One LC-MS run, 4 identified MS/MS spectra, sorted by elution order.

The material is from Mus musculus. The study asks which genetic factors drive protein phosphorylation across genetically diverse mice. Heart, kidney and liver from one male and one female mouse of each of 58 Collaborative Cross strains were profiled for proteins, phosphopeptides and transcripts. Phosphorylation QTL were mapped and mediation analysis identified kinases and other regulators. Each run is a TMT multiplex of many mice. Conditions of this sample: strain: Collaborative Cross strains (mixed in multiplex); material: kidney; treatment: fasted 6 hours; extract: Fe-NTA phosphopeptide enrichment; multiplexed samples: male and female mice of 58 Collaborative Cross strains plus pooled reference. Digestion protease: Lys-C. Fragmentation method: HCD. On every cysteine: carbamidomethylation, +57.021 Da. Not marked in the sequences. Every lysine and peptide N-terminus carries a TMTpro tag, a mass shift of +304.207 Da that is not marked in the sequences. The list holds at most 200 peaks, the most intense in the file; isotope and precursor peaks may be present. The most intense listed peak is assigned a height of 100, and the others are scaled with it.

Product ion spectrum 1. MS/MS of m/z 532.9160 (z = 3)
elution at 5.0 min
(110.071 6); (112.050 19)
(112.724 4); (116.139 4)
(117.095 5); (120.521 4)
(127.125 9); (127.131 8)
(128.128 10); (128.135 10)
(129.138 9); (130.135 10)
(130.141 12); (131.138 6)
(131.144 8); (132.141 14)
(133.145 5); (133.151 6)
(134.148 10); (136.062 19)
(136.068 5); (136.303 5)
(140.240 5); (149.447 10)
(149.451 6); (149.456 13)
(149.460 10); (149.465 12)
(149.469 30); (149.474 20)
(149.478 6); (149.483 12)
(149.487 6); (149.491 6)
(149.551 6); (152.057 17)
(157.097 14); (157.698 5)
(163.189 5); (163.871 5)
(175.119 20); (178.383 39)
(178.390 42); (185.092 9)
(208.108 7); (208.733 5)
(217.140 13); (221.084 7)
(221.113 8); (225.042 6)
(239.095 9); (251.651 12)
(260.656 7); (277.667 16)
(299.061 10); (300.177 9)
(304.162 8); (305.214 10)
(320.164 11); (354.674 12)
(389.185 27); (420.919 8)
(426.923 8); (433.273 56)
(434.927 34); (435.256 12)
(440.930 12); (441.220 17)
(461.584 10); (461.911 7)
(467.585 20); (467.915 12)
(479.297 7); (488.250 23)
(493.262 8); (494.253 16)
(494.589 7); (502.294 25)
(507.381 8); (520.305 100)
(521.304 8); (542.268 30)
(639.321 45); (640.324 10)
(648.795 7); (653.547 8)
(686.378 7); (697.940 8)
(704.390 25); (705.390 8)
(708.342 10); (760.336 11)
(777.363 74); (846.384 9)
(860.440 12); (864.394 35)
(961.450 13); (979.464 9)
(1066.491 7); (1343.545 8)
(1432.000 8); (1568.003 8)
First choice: QSPSSS(ph)PTHER
Reliability: 0.98
Marked peaks: 110.071 immonium H, 127.125 reporter, 127.131 reporter, 128.128 reporter, 128.135 reporter, 129.138 reporter, 130.135 reporter, 130.141 reporter, 131.138 reporter, 131.144 reporter, 132.141 reporter, 133.145 reporter, 133.151 reporter, 134.148 reporter, 175.119 y1, 221.113 y3^2, 304.162 y2, 305.214 tag ion, 320.164 y5^2, 354.674 y6-98^2, 433.273 b1, 441.220 y3, 502.294 b2-18, 520.305 b2, 521.304 b2 iso1, 542.268 y4, 639.321 y5, 640.324 y5 iso1, 686.378 b4-18, 704.390 b4, 705.390 b4 iso1, 708.342 y6-98, 860.440 b6-98, 979.464 y9-98, 1066.491 y10-98

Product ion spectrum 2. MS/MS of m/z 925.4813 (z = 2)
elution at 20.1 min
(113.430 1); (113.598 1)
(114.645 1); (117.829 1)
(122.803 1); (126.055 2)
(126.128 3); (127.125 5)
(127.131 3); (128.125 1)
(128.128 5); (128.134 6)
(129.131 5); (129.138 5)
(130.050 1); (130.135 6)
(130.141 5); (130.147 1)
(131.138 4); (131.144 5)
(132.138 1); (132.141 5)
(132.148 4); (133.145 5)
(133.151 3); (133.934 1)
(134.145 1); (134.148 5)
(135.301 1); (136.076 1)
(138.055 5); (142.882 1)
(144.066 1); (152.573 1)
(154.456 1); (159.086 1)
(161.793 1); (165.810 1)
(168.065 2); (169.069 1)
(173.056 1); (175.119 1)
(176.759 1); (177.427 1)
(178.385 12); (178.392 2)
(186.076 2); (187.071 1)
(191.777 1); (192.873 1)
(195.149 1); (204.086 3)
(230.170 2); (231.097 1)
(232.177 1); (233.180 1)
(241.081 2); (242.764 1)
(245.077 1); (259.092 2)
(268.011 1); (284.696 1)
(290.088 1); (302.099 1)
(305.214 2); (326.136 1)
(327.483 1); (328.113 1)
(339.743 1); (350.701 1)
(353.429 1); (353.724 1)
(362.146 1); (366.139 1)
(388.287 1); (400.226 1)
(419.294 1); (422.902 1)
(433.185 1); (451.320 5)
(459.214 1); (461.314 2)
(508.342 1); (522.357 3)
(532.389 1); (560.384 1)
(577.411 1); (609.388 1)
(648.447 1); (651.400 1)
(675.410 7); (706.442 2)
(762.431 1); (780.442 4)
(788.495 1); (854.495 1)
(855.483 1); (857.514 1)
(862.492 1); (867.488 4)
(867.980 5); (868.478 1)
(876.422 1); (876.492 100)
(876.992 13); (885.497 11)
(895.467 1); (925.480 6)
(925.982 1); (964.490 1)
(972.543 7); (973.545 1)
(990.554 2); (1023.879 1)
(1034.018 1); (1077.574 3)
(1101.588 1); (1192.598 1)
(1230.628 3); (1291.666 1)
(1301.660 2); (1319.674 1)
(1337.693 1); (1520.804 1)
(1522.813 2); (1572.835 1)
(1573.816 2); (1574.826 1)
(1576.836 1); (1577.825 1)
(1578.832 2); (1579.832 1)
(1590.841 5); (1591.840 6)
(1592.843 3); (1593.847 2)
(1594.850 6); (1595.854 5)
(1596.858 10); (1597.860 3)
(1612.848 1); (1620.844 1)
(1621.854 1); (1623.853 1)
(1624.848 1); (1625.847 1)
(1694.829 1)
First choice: RVDLS(ph)DEEAK
Reliability: 0.99
Marked peaks: 126.128 reporter, 127.125 reporter, 127.131 reporter, 128.125 reporter, 128.128 reporter, 128.134 reporter, 129.131 reporter, 129.138 reporter, 130.135 reporter, 130.141 reporter, 130.147 reporter, 131.138 reporter, 131.144 reporter, 132.138 reporter, 132.141 reporter, 132.148 reporter, 133.145 reporter, 133.151 reporter, 134.145 reporter, 134.148 reporter, 231.097 internal EE-28, 241.081 internal EE-18, 245.077 internal DE, 259.092 internal EE, 305.214 tag ion, 451.320 y1, 461.314 b1, 522.357 y2, 532.389 a2, 560.384 b2, 651.400 y3, 675.410 b3, 762.431 y4-18, 780.442 y4, 788.495 b4, 857.514 b5-98, 876.492 prec-98^2, 876.992 prec-98^2 iso1, 895.467 y5, 925.480 prec^2, 925.982 prec^2 iso1, 964.490 y6-98, 972.543 b6-98, 973.545 b6-98 iso1, 1077.574 y7-98, 1101.588 b7-98, 1192.598 y8-98, 1230.628 b8-98, 1291.666 y9-98, 1301.660 b9-98

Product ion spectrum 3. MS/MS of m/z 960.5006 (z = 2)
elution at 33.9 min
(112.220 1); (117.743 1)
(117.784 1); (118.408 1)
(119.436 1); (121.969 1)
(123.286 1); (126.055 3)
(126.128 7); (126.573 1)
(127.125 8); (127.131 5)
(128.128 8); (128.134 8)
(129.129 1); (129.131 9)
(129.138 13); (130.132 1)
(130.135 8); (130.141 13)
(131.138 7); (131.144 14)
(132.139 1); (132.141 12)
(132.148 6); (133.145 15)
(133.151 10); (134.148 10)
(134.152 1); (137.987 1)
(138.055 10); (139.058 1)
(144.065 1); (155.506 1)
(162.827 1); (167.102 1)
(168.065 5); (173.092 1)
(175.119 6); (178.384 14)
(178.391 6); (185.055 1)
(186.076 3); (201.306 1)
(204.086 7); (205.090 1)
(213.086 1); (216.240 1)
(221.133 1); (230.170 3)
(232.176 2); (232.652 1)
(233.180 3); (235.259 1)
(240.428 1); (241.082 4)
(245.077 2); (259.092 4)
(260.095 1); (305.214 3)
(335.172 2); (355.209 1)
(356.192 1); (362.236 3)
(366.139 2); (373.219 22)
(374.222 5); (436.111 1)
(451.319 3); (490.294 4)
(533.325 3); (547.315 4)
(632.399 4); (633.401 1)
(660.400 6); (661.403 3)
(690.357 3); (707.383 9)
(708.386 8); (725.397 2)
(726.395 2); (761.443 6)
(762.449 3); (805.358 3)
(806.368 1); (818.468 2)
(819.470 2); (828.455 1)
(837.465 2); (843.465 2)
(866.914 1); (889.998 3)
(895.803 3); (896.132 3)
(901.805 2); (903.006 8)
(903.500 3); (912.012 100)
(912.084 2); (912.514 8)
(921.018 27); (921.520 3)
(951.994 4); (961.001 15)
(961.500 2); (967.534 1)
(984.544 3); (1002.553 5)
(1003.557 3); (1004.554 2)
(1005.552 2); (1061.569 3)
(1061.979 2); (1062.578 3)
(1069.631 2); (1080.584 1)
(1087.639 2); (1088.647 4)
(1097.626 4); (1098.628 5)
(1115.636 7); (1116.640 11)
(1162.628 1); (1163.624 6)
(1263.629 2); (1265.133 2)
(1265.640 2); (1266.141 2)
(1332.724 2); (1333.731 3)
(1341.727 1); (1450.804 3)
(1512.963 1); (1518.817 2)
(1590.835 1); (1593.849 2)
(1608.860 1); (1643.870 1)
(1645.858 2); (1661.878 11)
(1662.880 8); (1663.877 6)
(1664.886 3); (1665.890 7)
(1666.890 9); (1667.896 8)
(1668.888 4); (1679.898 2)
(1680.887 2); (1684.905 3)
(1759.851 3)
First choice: GQGLTGPSLPPGT(ph)PTR
Reliability: 0.99
Marked peaks: 126.128 reporter, 127.125 reporter, 127.131 reporter, 128.128 reporter, 128.134 reporter, 129.129 reporter, 129.131 reporter, 129.138 reporter, 130.132 reporter, 130.135 reporter, 130.141 reporter, 131.138 reporter, 131.144 reporter, 132.139 reporter, 132.141 reporter, 132.148 reporter, 133.145 reporter, 133.151 reporter, 134.148 reporter, 134.152 reporter, 175.119 y1, 305.214 tag ion, 355.209 y3-18, 356.192 y3-17, 362.236 b1, 373.219 y3, 374.222 y3 iso1, 490.294 b2, 547.315 b3, 632.399 a4, 633.401 a4 iso1, 660.400 b4, 661.403 b4 iso1, 707.383 y7-98, 708.386 y7-98 iso1, 761.443 b5, 762.449 b5 iso1, 805.358 y7, 806.368 y7 iso1, 818.468 b6, 819.470 b6 iso1, 951.994 prec-17^2, 984.544 b8-18, 1002.553 b8, 1003.557 b8 iso1, 1004.554 b8 iso2, 1005.552 b8 iso3, 1061.569 y11-98, 1062.578 y11-98 iso1, 1087.639 a9, 1097.626 b9-18, 1098.628 b9-18 iso1, 1115.636 b9, 1162.628 y12-98, 1332.724 y14-98, 1333.731 y14-98 iso1

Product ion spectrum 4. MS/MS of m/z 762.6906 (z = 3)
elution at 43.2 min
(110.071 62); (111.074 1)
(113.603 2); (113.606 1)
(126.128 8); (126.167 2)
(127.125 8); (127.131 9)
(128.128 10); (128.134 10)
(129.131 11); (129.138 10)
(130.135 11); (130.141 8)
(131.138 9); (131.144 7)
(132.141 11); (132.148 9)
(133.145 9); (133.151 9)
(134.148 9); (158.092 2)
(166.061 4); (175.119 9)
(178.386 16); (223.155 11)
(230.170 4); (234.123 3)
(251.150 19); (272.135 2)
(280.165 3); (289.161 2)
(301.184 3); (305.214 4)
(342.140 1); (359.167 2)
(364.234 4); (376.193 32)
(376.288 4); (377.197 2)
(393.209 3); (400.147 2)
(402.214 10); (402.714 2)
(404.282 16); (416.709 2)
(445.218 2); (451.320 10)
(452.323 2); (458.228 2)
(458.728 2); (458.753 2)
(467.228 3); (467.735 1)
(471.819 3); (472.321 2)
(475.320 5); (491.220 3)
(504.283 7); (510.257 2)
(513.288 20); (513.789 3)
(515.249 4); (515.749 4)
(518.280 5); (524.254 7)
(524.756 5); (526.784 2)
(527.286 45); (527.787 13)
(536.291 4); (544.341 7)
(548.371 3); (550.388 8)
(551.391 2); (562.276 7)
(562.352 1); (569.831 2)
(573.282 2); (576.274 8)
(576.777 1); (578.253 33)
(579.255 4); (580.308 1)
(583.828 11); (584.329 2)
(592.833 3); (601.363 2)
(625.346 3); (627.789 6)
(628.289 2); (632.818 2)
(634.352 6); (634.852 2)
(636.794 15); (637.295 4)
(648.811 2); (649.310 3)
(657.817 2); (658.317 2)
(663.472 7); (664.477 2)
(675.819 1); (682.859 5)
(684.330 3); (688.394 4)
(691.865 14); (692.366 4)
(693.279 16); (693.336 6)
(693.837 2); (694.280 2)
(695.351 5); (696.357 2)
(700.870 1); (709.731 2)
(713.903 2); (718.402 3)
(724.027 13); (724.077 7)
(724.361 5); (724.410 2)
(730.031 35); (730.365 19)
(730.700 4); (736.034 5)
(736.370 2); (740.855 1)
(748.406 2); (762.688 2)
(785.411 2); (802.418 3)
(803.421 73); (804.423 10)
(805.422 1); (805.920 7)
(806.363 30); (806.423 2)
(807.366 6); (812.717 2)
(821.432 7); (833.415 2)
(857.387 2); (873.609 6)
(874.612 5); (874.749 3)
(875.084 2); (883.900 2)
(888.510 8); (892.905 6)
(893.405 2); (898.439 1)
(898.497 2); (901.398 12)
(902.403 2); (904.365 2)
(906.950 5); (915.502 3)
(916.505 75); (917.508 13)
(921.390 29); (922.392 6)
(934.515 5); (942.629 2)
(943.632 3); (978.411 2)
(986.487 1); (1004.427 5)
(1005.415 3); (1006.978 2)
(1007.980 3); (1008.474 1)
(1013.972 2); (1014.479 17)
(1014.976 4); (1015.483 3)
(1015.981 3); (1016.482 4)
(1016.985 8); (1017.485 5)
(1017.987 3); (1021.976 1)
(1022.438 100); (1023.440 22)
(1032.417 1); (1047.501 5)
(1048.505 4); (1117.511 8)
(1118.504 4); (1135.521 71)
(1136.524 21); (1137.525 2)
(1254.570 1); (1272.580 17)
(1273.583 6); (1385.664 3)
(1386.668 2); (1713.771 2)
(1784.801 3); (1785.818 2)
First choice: VAS(ph)GSDLHLTDIDSDSNR
Reliability: 0.85
Could also be: VASGS(ph)DLHLTDIDSDSNR, probability 0.10
Marked peaks (first sequence): 110.071 immonium H, 111.074 immonium H iso1, 126.128 reporter, 127.125 reporter, 127.131 reporter, 128.128 reporter, 128.134 reporter, 129.131 reporter, 129.138 reporter, 130.135 reporter, 130.141 reporter, 131.138 reporter, 131.144 reporter, 132.141 reporter, 132.148 reporter, 133.145 reporter, 133.151 reporter, 134.148 reporter, 158.092 y1-17, 175.119 y1, 223.155 internal LH-28, 251.150 internal LH, 272.135 y2-17, 289.161 y2, 305.214 tag ion, 359.167 y3-17, 364.234 internal LHL, 376.193 y3, 376.288 a1, 377.197 y3 iso1, 404.282 b1, 467.228 internal HLTD, 475.320 b2, 491.220 y4, 527.286 b8-98^2, 527.787 b8-98^2 iso1, 544.341 b3-98, 576.274 b8^2, 576.777 b8^2 iso1, 578.253 y5, 579.255 y5 iso1, 583.828 b9-98^2, 584.329 b9-98^2 iso1, 601.363 b4-98, 627.789 y11-18^2, 628.289 y11-18^2 iso1, 632.818 b9^2, 634.352 b10-98^2, 634.852 b10-98^2 iso1, 636.794 y11^2, 637.295 y11^2 iso1, 684.330 y12-18^2, 688.394 b5-98, 691.865 b11-98^2, 692.366 b11-98^2 iso1, 693.279 y6, 693.336 y12^2, 693.837 y12^2 iso1, 694.280 y6 iso1, 730.031 prec-98^3, 730.365 prec-98^3 iso1, 730.700 prec-98^3 iso2, 740.855 b11^2, 748.406 b12-98^2, 762.688 prec^3, 803.421 b6-98, 804.423 b6-98 iso1, 805.422 b6-98 iso2, 805.920 b13-98^2, 806.363 y7, 806.423 b13-98^2 iso1, 807.366 y7 iso1, 857.387 y16-98^2, 892.905 y17-98^2, 893.405 y17-98^2 iso1, 901.398 b6, 902.403 b6 iso1, 904.365 y8-17, 906.950 b15-98^2, 916.505 b7-98, 917.508 b7-98 iso1, 921.390 y8, 922.392 y8 iso1, 986.487 a7, 1004.427 y9-18, 1005.415 y9-17, 1014.479 b7, 1015.483 b7 iso1, 1016.482 b7 iso2, 1017.485 b7 iso3, 1022.438 y9, 1023.440 y9 iso1, 1117.511 y10-18, 1118.504 y10-18 iso1, 1135.521 y10, 1136.524 y10 iso1, 1137.525 y10 iso2, 1254.570 y11-18, 1272.580 y11, 1273.583 y11 iso1, 1385.664 y12, 1386.668 y12 iso1, 1713.771 y16-98, 1784.801 y17-98, 1785.818 y17-98 iso1